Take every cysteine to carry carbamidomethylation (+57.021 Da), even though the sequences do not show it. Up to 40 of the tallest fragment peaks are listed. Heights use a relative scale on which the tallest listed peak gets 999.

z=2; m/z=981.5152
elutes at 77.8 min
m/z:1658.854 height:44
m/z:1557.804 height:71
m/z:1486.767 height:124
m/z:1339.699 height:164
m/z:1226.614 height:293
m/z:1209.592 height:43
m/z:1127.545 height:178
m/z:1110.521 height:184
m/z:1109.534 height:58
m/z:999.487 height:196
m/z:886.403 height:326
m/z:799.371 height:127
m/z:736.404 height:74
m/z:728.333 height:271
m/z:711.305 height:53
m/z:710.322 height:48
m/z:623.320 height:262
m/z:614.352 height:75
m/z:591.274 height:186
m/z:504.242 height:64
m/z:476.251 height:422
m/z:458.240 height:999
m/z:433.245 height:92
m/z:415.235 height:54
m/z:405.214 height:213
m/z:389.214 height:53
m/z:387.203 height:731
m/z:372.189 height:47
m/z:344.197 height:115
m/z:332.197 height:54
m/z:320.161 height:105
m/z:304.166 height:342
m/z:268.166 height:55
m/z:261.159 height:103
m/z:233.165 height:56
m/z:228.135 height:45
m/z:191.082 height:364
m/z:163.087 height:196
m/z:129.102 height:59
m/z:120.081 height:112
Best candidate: [Carbamyl]-FLTAFLVQISAHSDQNK [90%]
Modified residues: carbamylation on the N-terminus
Molecular formula: C88H136N24O27
Precursor mass error: +7.7 ppm
Matched intensity: 95%
Cleavages seen: 15 of 16
Protein's organism: Homo sapiens
Order taken from the database: N16-K17
Marked peaks: 120.08 is immonium F, 129.10 is y1-18, 163.09 is a1, 191.08 is b1, 228.14 is int VQ, 261.16 is y2, 304.17 is b2, 320.16 is int TAF, 332.20 is int AFL, 372.19 is y3-17, 387.20 is b3-18, 389.21 is y3, 405.21 is b3, 433.25 is int LTAF, 458.24 is b4-18, 476.25 is b4, 504.24 is y4, 591.27 is y5, 623.32 is b5, 710.32 is y6-18, 711.31 is y6-17, 728.33 is y6, 736.40 is b6, 799.37 is y7, 886.40 is y8, 999.49 is y9, 1109.53 is y10-18, 1110.52 is y10-17, 1127.55 is y10, 1209.59 is y11-17, 1226.61 is y11, 1339.70 is y12, 1486.77 is y13, 1557.80 is y14, 1658.85 is y15

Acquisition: Origin (species): Homo sapiens. Sample conditions: clinical group: histologically normal; time: adult; material: natural killer cells; extract: basic reversed-phase peptide fractionation; method: basic reversed-phase fractionation, LTQ Orbitrap Elite; fraction: 21. Proteolysis was carried out with trypsin. Fragmentation type: HCD.